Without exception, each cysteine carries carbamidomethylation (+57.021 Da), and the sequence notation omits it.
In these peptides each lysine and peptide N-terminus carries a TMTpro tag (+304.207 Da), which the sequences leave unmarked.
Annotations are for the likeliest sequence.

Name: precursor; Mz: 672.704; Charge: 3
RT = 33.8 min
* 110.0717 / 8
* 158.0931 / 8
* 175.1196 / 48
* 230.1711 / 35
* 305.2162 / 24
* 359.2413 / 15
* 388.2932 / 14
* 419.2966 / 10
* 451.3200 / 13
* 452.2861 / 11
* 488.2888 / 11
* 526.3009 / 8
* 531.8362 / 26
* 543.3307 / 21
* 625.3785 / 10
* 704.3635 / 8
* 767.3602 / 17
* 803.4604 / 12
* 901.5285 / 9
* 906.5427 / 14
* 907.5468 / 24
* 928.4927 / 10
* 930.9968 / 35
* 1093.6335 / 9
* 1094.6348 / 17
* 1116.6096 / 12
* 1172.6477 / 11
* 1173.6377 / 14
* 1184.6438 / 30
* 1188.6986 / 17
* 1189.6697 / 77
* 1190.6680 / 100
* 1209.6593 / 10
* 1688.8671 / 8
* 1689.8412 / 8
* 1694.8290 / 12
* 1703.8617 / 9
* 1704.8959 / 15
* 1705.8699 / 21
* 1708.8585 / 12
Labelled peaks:
175.12 y1 +R
359.24 y3 +LA
488.29 y4 +E
704.36 y6 +SE
625.38 y8^2+ +LK
767.36 b4
158.09 y1-NH3
305.22 intact tag
Proposed peptide: TMDDLKSEELAR
Assignment confidence: 90%
Formula: C73[13C]14H148N18[15N]4O29S
Calculated monoisotopic mass: 2015.0854 Da
Backbone bonds with an ion: 5 of 11
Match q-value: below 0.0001
Precursor neutral mass: 2015.090 Da

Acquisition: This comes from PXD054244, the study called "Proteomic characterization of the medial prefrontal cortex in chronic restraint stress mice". The sample analysed here came from Mus musculus. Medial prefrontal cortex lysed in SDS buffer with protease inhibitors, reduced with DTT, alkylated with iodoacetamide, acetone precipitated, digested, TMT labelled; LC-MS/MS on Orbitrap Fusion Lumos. Experimental condition: material: medial prefrontal cortex. Digestion protease: trypsin. Instrument | Orbitrap Fusion Lumos.